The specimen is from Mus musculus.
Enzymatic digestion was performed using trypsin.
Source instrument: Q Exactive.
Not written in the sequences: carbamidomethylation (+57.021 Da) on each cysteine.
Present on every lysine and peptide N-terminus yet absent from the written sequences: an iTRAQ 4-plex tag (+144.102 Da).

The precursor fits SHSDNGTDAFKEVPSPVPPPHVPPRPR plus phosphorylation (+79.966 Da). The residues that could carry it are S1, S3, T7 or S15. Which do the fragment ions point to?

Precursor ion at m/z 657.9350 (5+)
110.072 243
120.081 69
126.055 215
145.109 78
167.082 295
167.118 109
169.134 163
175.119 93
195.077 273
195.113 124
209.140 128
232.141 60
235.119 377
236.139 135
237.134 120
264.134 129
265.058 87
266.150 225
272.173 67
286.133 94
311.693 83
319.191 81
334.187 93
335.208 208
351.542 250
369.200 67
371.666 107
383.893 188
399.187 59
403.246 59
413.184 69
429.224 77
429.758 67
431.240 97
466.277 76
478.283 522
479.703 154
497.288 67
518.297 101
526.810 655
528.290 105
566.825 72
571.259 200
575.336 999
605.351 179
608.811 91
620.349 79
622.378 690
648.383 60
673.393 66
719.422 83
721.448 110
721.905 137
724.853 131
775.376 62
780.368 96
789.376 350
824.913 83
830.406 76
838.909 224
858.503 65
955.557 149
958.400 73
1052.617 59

For b(8)++ at 479.703, b(12)++ at 789.376 and b(13)++ at 838.909, S15 gives a match and placement on T7 gives none. It is S15, and not S3, that fits b(4) at 571.259, b(12)++ at 789.376 and b(13)++ at 838.909. The observation of b(4) at 571.259, b(12)++ at 789.376 and b(13)++ at 838.909 is consistent with S15 and inconsistent with S1. Position of the modification: S15. Written out: SHSDNGTDAFKEVPS(+79.97)PVPPPHVPPRPR.

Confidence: 99%
Ions assigned: {"immonium H": 110.072, "immonium F": 120.081, "whole tag": 145.109, "internal PP-CO": 167.118, "y(1)": 175.119, "internal PP": 195.113, "internal HV-CO": 209.140, "b(1)": 232.141, "internal PH": 235.119, "internal HV": 237.134, "internal PS(+79.97)": 265.058, "y(2)": 272.173, "b(4)++": 286.133, "y(5)++": 311.693, "y(8)+++": 319.191, "internal PHV": 334.187, "y(9)+++": 351.542, "b(2)": 369.200, "b(6)++": 371.666, "y(10)+++": 383.893, "b(7)-H2O++": 413.184, "internal PPPH": 429.224, "y(7)++": 429.758, "internal PPHV": 431.240, "y(8)++": 478.283, "b(8)++": 479.703, "y(9)-NH3++": 518.297, "y(9)++": 526.810, "internal PPPHV": 528.290, "y(10)-NH3++": 566.825, "b(4)": 571.259, "y(10)++": 575.336, "y(5)-NH3": 605.351, "internal AFKE": 620.349, "y(5)": 622.378, "internal FKEV": 648.383, "y(12)++": 673.393, "y(6)": 721.448, "b(11)++": 724.853, "b(12)-H2O++": 780.368, "b(12)++": 789.376, "b(13)++": 838.909, "y(7)": 858.503, "y(8)": 955.557, "b(8)": 958.400, "y(9)": 1052.617}